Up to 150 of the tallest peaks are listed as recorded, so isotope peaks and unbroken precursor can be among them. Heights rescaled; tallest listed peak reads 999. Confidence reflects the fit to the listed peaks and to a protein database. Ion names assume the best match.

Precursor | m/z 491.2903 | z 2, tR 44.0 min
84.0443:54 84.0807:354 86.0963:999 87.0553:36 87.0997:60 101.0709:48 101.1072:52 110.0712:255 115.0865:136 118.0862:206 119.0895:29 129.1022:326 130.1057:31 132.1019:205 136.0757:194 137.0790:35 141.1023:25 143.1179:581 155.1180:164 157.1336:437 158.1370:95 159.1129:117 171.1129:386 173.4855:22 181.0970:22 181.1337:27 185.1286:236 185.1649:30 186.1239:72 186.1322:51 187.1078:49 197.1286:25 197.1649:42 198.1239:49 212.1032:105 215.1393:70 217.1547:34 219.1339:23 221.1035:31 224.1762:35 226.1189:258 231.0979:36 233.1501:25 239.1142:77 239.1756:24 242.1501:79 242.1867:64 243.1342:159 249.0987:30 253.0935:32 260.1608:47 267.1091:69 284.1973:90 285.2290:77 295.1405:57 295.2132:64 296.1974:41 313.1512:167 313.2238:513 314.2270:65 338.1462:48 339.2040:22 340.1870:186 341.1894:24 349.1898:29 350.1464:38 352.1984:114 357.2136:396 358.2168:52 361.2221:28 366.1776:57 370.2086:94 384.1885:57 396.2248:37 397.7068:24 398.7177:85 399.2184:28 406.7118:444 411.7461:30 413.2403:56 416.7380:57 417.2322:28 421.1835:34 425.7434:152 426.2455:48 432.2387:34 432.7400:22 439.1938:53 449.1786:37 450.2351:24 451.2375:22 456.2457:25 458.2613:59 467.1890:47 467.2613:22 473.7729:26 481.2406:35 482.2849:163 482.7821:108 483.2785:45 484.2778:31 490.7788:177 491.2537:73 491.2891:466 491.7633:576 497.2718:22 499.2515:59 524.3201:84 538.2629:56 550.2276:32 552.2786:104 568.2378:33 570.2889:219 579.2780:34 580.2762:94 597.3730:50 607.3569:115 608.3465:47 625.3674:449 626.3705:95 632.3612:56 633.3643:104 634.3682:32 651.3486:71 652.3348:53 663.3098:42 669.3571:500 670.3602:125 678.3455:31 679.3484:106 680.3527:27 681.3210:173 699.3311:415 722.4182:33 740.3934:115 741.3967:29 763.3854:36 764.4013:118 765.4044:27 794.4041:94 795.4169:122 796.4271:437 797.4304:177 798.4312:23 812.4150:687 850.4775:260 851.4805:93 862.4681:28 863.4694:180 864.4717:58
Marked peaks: y1 +L = 132.10, y2 +Q = 260.16, y3 +P = 357.21, y4 +T = 458.26, y6 +PN = 669.36, y7 +A = 740.39, b2 +KI = 242.19, b3 +A = 313.22, b5 +PN = 524.32, b6 +T = 625.37, b7 +P = 722.42, b8 +Q = 850.48, b8++ = 425.74, y2-H2O = 242.15, y2-NH3 = 243.13, y3-H2O = 339.20, y3-NH3 = 340.19, y6-H2O = 651.35, y6-NH3 = 652.33, b2-H2O = 224.18, b3-H2O = 295.21, b3-NH3 = 296.20, b4-NH3++ = 197.13, b6-H2O = 607.36, b6-NH3 = 608.35, b8-H2O++ = 416.74, b8-NH3++ = 417.23, a1 = 101.11, a3 = 285.23, a6 = 597.37, parent-H2O++ = 482.28, parent++ = 491.29, int PNT-H2O = 295.14, int PNT = 313.15, int APNT = 384.19, int IAPN = 396.22, int PNTPQ = 538.26, immonium Q-NH3 = 84.04, immonium K-NH3 = 84.08, immonium L/I = 86.10, immonium N = 87.06, immonium Q = 101.07, immonium L/I 13C = 87.10, b3 13C = 314.23, y3-NH3 13C = 341.19, y3 13C = 358.22, b8++ 13C = 426.25, parent-H2O++ 13C = 482.78, b6 13C = 626.37, y6 13C = 670.36, y7 13C = 741.40, b8 13C = 851.48
Proposed peptides:
1. KIAPNTPQL (99%)
Modifications: none | Chemical formula: C44H76N12O13 | Calculated mass: 980.5655 Da | Explained intensity: 41% | Cleavages seen: 6 of 8 | Order not fixed by the main ion series: K1-I2, P4-N5
Apparently also in the isolation window: AVIEAEHTL, charge 2, m/z 491.76; its peaks: b2 = 171.11, y2 = 233.15, b3 = 284.20, y3 = 370.21, b4 = 413.24, b5 = 484.28, y4 = 499.25, y5 = 570.29, y6 = 699.33, y7 = 812.42

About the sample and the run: The sample is from Homo sapiens. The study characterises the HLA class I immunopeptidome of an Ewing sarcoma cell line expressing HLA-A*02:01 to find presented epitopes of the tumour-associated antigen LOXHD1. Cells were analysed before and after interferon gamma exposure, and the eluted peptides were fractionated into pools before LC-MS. The sample: run type: fraction series; strain: SK-N-MC expressing HLA-A*02:01; material: cells; health: Ewing sarcoma; treatment: interferon gamma; dose: 100 IU/mL; time: 24 h; extract: HLA class I peptides (bb7.2 immunoprecipitation); fraction: 5. Digestion: none; peptides measured without protease treatment. Mass spectrometer: Orbitrap Fusion. Fragmentation method: HCD.